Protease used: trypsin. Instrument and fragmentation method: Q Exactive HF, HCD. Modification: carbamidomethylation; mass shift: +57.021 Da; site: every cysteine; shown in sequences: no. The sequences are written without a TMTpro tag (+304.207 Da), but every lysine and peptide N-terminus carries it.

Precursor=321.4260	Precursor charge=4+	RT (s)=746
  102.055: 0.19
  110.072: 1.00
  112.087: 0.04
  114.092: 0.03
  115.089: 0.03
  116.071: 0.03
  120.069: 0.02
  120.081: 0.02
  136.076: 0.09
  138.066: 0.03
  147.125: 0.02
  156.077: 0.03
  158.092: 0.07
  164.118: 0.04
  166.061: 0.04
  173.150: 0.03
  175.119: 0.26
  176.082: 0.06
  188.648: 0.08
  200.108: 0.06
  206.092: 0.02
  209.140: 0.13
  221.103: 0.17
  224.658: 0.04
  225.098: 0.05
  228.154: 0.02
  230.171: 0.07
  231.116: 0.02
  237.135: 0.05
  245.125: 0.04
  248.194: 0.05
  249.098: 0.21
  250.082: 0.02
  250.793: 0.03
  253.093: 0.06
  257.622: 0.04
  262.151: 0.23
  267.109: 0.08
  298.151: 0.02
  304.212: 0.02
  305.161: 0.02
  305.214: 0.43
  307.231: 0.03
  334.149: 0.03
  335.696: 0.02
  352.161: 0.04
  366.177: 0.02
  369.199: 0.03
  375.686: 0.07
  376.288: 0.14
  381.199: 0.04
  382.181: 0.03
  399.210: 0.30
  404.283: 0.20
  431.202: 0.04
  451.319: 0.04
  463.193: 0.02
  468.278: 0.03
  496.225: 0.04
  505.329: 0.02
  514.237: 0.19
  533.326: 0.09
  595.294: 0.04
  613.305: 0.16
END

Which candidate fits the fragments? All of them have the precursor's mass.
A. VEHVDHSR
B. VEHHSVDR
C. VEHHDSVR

Option A. Matches among the b and y ions: 12 for A, 7 for B and 7 for C.

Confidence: 99%
Peak annotations: 102.055 imm(E), 110.072 imm(H), 112.087 imm(R-NH3), 158.092 y1-NH3, 175.119 y1, 200.108 y3(2+), 209.140 int(HV-CO), 225.098 int(HS), 237.135 int(HV), 245.125 y2-NH3, 249.098 int(EH-H2O), 250.793 y6(3+), 253.093 int(DH), 257.622 y4(2+), 262.151 y2, 267.109 int(EH), 298.151 y5-H2O(2+), 305.214 cleaved tag, 335.696 b3(2+), 352.161 int(HVD), 366.177 int(EHV), 375.686 y6(2+), 376.288 a1, 381.199 y3-H2O, 382.181 y3-NH3, 399.210 y3, 404.283 b1, 431.202 y7-H2O(2+), 496.225 y4-H2O, 505.329 a2, 514.237 y4, 533.326 b2, 595.294 y5-H2O, 613.305 y5